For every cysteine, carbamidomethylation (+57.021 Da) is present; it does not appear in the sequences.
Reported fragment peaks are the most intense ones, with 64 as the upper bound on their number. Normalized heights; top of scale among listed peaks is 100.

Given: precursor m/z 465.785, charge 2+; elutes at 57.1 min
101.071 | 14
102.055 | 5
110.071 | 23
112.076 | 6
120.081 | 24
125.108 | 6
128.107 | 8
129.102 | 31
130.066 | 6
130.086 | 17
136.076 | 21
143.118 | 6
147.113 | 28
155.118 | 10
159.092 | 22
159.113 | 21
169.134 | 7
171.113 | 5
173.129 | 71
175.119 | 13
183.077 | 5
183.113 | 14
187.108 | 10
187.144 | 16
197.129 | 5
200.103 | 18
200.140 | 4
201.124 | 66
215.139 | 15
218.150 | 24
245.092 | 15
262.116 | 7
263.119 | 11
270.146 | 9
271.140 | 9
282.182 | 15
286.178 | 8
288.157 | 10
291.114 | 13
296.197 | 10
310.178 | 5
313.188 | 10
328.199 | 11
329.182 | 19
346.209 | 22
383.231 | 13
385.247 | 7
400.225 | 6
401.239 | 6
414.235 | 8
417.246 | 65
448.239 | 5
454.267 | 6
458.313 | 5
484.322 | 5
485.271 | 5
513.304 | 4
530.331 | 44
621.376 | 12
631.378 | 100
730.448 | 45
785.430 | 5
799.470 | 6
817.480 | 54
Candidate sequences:
  LSVTIAQAK	0.99
PTMs: none
Elemental formula: C41H75N11O13
Calculated monoisotopic mass: 929.5546 Da
Matched intensity: 75%
Backbone bonds with an ion: 8 of 8
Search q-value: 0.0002
From protein: Toll-interacting protein (A0A8R2M014)
Position in protein: 66-74
Species: Bombyx mori
Measured neutral mass: 929.555 Da
Order not shown by the fragments: none
Peak labels:
101.071 | 14 <Q immonium>
102.055 | 5 <?>
110.071 | 23 <?>
112.076 | 6 <?>
120.081 | 24 <?>
125.108 | 6 <?>
128.107 | 8 <?>
129.102 | 31 <y1-H2O>
130.066 | 6 <?>
130.086 | 17 <y1-NH3>
136.076 | 21 <?>
143.118 | 6 <?>
147.113 | 28 <y1>
155.118 | 10 <?>
159.092 | 22 <?>
159.113 | 21 <int(SV-CO)>
169.134 | 7 <?>
171.113 | 5 <?>
173.129 | 71 <a2>
175.119 | 13 <?>
183.077 | 5 <?>
183.113 | 14 <b2-H2O>
187.108 | 10 <int(SV)>
187.144 | 16 <int(TI-CO)>
197.129 | 5 <int(TI-H2O)>
200.103 | 18 <int(AQ)>
200.140 | 4 <y2-H2O>
201.124 | 66 <b2>
215.139 | 15 <int(TI)>
218.150 | 24 <y2>
245.092 | 15 <?>
262.116 | 7 <?>
263.119 | 11 <?>
270.146 | 9 <int(SVT-H2O)>
271.140 | 9 <int(AQA)>
282.182 | 15 <b3-H2O>
286.178 | 8 <int(TIA)>
288.157 | 10 <int(SVT)>
291.114 | 13 <?>
296.197 | 10 <?>
310.178 | 5 <?>
313.188 | 10 <int(IAQ)>
328.199 | 11 <y3-H2O>
329.182 | 19 <y3-NH3>
346.209 | 22 <y3>
383.231 | 13 <b4-H2O>
385.247 | 7 <int(VTIA)>
400.225 | 6 <?>
401.239 | 6 <b4>
414.235 | 8 <int(TIAQ)>
417.246 | 65 <y4>
448.239 | 5 <?>
454.267 | 6 <?>
458.313 | 5 <?>
484.322 | 5 <?>
485.271 | 5 <?>
513.304 | 4 <y5-NH3>
530.331 | 44 <y5>
621.376 | 12 <?>
631.378 | 100 <y6>
730.448 | 45 <y7>
785.430 | 5 <?>
799.470 | 6 <y8-H2O>
817.480 | 54 <y8>

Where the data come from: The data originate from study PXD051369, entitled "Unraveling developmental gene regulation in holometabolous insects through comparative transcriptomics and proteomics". The sample originates from Bombyx mori. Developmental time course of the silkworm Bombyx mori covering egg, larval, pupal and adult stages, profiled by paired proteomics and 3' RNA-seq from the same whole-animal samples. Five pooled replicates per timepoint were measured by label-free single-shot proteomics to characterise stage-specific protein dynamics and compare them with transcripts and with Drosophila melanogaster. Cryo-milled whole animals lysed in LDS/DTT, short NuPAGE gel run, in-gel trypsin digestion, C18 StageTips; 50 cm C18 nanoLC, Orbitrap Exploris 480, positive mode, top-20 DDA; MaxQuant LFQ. Sample details: material: whole animal; time: egg, freshly laid (white); stage: egg. Protease used: trypsin. Note that the data were acquired on Orbitrap Exploris 480 with HCD fragmentation.